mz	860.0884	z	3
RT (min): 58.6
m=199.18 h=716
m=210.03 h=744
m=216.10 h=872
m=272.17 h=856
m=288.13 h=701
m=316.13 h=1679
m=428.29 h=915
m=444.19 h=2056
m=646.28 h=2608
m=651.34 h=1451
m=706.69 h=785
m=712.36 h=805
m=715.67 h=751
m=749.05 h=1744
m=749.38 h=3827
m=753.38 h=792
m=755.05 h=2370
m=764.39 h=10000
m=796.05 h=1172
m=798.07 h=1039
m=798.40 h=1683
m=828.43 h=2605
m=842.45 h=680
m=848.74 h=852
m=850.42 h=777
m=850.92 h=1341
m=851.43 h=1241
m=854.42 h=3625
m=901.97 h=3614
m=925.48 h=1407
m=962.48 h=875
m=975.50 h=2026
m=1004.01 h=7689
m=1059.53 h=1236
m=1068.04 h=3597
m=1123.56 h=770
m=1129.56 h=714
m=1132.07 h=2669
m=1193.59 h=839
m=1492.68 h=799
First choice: WEQQGFFKPEYGRPNVSAANPR
Est. probability: 0.90
Error: -3.1 ppm
Intensity explained: 69%
Bond coverage: 11 of 21
Organism: Homo sapiens
Order not fixed by the main ion series: F7-K8, P9-E10, Y11-R13, N15-N20, P21-R22
Peaks accounted for: y2 272.17, a2 288.13, b2 316.13, b3 444.19, y12²⁺ 651.34, y19³⁺ 712.36, y20³⁺ 755.05, y14²⁺ 764.39, y21³⁺ 798.07, y21³⁺ isotope 798.40, y8 828.43, precursor-NH3³⁺ 854.42, y16²⁺ 901.97, y9 925.48, y17²⁺ 975.50, y18²⁺ 1004.01, y19-NH3²⁺ 1059.53, y19²⁺ 1068.04, y20-NH3²⁺ 1123.56, y20²⁺ 1132.07

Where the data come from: Organism(s): Homo sapiens. Tandem mass spectra were obtained by HCD.